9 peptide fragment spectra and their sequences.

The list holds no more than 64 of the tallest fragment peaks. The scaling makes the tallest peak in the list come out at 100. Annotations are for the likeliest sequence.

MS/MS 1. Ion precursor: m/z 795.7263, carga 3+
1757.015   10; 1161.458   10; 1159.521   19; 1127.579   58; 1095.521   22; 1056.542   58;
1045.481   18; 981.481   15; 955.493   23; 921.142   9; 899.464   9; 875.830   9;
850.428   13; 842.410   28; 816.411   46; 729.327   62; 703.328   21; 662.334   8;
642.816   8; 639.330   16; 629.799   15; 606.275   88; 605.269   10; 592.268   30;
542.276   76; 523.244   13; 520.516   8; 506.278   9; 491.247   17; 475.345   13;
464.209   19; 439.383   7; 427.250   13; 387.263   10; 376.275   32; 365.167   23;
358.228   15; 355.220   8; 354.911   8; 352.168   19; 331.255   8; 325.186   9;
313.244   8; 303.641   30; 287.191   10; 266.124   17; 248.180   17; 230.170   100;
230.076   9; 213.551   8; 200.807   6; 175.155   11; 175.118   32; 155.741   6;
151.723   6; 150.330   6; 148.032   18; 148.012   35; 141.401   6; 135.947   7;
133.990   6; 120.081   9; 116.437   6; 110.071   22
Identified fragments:
110.071	Imm-H
175.118	y_1
230.076	ND internal
230.170	tag ion
266.124	HQ internal
325.186	PLN internal
365.167	y_6^2+
427.250	b_2-CH4SO
464.209	y_4
491.247	b_2
542.276	b_3-CH4SO
592.268	y_5
606.275	b_3
639.330	b_4-CH4SO
662.334	y_12-NH3^2+
703.328	b_4
729.327	y_6
816.411	b_5
842.410	y_7
955.493	y_8
981.481	b_7-CH4SO
1045.481	b_7
1056.542	y_9
1095.521	b_8-CH4SO
1127.579	y_10
1159.521	b_8
Putative peptide: [TMT6plex]-NM[Oxidation]DPLNDNVATLLHQSSDR
Chance of being right: 99%
Competing matches: -

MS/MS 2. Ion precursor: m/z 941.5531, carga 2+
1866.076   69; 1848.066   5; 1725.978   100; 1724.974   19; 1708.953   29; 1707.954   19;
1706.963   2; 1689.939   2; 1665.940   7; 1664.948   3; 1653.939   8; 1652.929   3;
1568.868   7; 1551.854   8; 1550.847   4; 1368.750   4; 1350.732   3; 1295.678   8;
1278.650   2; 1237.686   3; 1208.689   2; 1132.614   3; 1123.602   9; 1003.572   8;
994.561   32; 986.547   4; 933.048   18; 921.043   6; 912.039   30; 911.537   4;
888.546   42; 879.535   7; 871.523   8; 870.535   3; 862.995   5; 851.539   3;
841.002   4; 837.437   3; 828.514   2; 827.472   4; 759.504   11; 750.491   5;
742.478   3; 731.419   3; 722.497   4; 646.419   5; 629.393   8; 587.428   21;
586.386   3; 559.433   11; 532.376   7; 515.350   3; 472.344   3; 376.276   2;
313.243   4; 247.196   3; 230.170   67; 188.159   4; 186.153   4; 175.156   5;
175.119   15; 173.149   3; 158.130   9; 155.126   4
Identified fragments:
175.119	y_1
230.170	tag ion
515.350	y_2-NH3
532.376	y_2
559.433	a_1
587.428	b_1
629.393	y_3-NH3
646.419	y_3
722.497	a_2
742.478	y_4-NH3
750.491	b_2
759.504	y_4
851.539	a_3
870.535	y_5-H2O
871.523	y_5-NH3
879.535	b_3
888.546	y_5
933.048	precursor-NH3^2+
986.547	y_6-NH3
994.561	b_4
1003.572	y_6
1123.602	b_5
1132.614	y_7
1278.650	y_8-NH3
1295.678	y_8
1350.732	b_7
Putative peptide: [TMT6plex]-K[TMT6plex]YEDEINK[TMT6plex]R
Chance of being right: 99%
Competing matches: -

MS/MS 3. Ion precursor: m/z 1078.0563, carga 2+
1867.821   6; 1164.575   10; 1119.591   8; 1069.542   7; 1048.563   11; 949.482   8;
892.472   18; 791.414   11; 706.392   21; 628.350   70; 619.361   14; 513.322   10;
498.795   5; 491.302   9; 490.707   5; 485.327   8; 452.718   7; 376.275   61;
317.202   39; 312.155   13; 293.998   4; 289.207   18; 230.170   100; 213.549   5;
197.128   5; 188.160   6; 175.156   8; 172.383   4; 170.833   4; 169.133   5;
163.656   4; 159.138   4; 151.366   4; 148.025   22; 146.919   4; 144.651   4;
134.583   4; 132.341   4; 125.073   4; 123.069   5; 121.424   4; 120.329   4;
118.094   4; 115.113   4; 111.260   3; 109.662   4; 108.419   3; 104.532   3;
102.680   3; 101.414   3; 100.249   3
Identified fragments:
169.133	PV-CO internal
197.128	PV internal
230.170	tag ion
289.207	a_1
312.155	PVD internal
317.202	b_1
376.275	y_1
485.327	a_3
491.302	y_2
513.322	b_3
619.361	y_3
628.350	b_4
706.392	y_4
791.414	b_5
892.472	y_5
949.482	b_7
1048.563	y_7
1069.542	precursor-NH3^2+
1119.591	y_8
1164.575	b_10
Putative peptide: [TMT6plex]-SPVDYGTSAGVWSQDK[TMT6plex]
Chance of being right: 99%
Competing matches: -

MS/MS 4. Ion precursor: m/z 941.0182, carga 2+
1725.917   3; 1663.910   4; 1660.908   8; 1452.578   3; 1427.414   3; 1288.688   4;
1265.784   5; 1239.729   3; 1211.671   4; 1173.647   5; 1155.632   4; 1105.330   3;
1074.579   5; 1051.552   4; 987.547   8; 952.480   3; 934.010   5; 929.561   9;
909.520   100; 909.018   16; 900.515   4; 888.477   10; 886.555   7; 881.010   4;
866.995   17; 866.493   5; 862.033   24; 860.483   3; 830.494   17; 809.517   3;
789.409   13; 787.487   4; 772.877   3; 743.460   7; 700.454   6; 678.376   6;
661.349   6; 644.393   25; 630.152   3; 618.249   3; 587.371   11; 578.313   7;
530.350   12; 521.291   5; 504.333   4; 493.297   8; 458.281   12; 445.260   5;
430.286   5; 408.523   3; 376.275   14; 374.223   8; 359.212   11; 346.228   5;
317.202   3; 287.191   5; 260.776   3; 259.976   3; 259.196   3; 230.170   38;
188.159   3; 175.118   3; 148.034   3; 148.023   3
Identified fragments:
230.170	tag ion
259.196	a_1
287.191	b_1
346.228	a_2
374.223	b_2
376.275	y_1
493.297	a_3
521.291	b_3
530.350	y_3
578.313	b_4
587.371	y_4
644.393	y_5
661.349	b_5-CH4SO
743.460	y_6
789.409	y_14-NH3^2+
830.494	y_7
888.477	b_7-CH4SO
909.018	precursor-CH4SO^2+
929.561	y_8
952.480	b_7
987.547	b_8-CH4SO
1051.552	b_8
1074.579	b_9-CH4SO
1173.647	b_10-CH4SO
1239.729	y_11-CH4SO
Putative peptide: [TMT6plex]-GSFGM[Oxidation]QVVSVGGPGK[TMT6plex]
Chance of being right: 99%
Competing matches: -

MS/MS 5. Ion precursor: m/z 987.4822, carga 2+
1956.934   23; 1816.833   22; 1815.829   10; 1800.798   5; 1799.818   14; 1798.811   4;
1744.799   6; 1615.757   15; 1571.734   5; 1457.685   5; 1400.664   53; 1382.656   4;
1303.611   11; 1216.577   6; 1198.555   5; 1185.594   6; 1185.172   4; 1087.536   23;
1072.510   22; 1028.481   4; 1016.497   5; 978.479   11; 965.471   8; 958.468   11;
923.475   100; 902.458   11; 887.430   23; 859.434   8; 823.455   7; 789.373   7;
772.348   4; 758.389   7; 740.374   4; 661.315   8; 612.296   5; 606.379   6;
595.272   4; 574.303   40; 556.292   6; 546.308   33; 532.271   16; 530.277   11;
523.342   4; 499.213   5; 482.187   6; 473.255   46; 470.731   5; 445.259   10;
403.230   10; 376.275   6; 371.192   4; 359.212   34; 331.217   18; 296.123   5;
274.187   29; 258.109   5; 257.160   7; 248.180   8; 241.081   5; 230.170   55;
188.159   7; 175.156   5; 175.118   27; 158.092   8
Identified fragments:
158.092	y_1-NH3
175.118	y_1
230.170	tag ion
257.160	y_2-NH3
258.109	QE internal
274.187	y_2
331.217	a_1
359.212	b_1
371.192	LQE internal
403.230	y_3
445.259	a_2
473.255	b_2
499.213	PSEAN internal
532.271	y_4
546.308	a_3
556.292	b_3-H2O
574.303	b_3
612.296	PSEANL internal
661.315	y_5
740.374	b_5-H2O
758.389	b_5
772.348	y_6-NH3
789.373	y_6
859.434	a_6
887.430	b_6
902.458	y_7
958.468	b_7
978.479	precursor-H2O^2+
1016.497	y_8
1072.510	b_8
1087.536	y_9
1185.594	b_9
1216.577	y_10
1303.611	y_11
1382.656	y_12-H2O
1400.664	y_12
1571.734	b_12
1615.757	y_14
Putative peptide: [TMT6plex]-ENTPSEANLQEEEVR
Chance of being right: 99%
Competing matches: -

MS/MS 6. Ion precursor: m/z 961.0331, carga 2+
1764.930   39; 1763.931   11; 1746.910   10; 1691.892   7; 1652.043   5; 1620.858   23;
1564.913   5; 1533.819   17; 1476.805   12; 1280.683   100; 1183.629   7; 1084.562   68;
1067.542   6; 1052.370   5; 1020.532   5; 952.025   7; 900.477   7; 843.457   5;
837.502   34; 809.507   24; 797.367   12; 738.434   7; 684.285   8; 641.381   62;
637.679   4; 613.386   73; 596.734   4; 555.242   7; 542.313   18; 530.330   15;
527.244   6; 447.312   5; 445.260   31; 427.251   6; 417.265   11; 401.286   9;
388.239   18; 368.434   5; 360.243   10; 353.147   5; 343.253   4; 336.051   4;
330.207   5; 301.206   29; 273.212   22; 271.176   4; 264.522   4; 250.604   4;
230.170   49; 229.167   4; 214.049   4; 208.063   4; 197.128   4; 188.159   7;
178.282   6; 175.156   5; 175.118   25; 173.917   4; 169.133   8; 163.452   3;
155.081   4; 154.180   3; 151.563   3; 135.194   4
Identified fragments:
155.081	GP internal
169.133	PV-CO internal
175.118	y_1
197.128	PV internal
230.170	tag ion
271.176	y_2-NH3
273.212	a_1
301.206	b_1
360.243	a_2
388.239	b_2
401.286	y_3
417.265	a_3
427.251	b_3-H2O
445.260	b_3
530.330	y_4
542.313	b_4
555.242	PSGPSE internal
613.386	a_5
641.381	b_5
738.434	b_6
809.507	a_7
837.502	b_7
843.457	y_7
900.477	y_8
952.025	precursor-H2O^2+
1067.542	y_10-NH3
1084.562	y_10
1183.629	y_11
1280.683	y_12
1476.805	y_14
1533.819	y_15
1620.858	y_16
Putative peptide: [TMT6plex]-ASGPVPVPSGPSEELLR
Chance of being right: 99%
Competing matches: -

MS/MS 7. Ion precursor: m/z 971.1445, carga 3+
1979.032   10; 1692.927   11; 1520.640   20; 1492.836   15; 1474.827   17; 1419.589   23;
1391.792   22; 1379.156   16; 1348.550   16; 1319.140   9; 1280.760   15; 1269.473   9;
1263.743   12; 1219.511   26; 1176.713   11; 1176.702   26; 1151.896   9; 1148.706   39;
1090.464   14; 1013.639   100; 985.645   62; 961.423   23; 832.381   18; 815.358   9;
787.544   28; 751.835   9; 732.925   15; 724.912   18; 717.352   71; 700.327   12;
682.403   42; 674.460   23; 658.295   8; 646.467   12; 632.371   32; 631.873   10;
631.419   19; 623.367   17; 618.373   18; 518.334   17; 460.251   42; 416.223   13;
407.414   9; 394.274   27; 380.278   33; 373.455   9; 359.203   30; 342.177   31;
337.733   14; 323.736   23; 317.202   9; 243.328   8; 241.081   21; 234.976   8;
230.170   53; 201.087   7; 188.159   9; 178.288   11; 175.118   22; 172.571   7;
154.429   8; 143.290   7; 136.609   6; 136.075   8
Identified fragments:
136.075	Imm-Y
175.118	y_1
201.087	AE internal
230.170	tag ion
317.202	b_1
337.733	b_2^2+
342.177	y_3-NH3
359.203	y_3
394.274	b_3^2+
460.251	y_4
623.367	b_7-H2O^2+
632.371	b_7^2+
646.467	a_2
674.460	b_2
700.327	y_6-NH3
717.352	y_6
787.544	b_3
815.358	y_7-NH3
832.381	y_7
961.423	y_8
985.645	a_5
1013.639	b_5
1090.464	y_9
1148.706	a_6
1176.702	b_6
1219.511	y_10
1263.743	b_7
1348.550	y_11
1391.792	b_8
1419.589	y_12
1474.827	b_9-H2O
1492.836	b_9
1520.640	y_13
1692.927	b_11
Putative peptide: [TMT6plex]-SK[TMT6plex]LPEYSQTAEEEEDQETPSR
Chance of being right: 99%
Competing matches: -

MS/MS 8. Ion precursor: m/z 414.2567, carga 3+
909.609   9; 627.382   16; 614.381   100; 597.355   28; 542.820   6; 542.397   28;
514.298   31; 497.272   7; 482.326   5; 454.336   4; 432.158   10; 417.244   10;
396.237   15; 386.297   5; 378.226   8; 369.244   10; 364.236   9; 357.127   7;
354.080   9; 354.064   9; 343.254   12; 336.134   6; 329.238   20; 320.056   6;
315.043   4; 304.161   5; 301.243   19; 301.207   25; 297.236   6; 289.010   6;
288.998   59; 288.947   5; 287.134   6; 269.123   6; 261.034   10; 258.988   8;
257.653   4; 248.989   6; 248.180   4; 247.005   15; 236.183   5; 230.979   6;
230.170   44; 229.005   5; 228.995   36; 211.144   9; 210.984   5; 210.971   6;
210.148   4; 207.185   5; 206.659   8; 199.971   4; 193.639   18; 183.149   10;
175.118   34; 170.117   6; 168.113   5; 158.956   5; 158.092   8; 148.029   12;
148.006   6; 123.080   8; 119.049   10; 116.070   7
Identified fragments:
158.092	y_1-NH3
175.118	y_1
193.639	b_1^2+
230.170	tag ion
257.653	y_4^2+
287.134	y_2-NH3
304.161	y_2
364.236	b_4^2+
417.244	y_3
482.326	b_2-NH3
497.272	y_4-NH3
514.298	y_4
597.355	b_3-NH3
614.381	b_3
627.382	y_5
Putative peptide: [TMT6plex]-RLDLPIER
Chance of being right: 99%
Competing matches: -

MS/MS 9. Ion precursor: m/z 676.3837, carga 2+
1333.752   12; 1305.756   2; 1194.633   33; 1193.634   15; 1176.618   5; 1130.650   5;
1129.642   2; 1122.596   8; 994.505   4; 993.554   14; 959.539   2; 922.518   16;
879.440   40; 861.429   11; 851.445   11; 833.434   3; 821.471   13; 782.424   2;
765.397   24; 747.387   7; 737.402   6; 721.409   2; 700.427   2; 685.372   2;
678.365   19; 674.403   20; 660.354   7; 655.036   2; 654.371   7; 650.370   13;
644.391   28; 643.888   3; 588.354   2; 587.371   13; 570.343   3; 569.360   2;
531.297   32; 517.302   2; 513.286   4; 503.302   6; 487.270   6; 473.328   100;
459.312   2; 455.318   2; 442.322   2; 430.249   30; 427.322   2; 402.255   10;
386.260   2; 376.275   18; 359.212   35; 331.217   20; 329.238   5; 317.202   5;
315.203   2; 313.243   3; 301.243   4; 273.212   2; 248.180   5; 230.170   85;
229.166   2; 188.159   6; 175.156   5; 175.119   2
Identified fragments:
230.170	tag ion
331.217	a_1
359.212	b_1
376.275	y_1
402.255	a_2
430.249	b_2
455.318	y_2-H2O
473.328	y_2
503.302	a_3
513.286	b_3-H2O
531.297	b_3
569.360	y_3-H2O
570.343	y_3-NH3
587.371	y_3
650.370	a_4
660.354	b_4-H2O
674.403	y_4
678.365	b_4
737.402	a_5
747.387	b_5-H2O
765.397	b_5
821.471	y_5
851.445	a_6
861.429	b_6-H2O
879.440	b_6
922.518	y_6
993.554	y_7
Putative peptide: [TMT6plex]-EATFSNPK[TMT6plex]
Chance of being right: 99%
Competing matches: -

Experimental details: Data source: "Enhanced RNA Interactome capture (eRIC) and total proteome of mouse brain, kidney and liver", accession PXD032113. Biological source: Mus musculus. Cleavage enzyme: trypsin. The instrument was Orbitrap Fusion Lumos.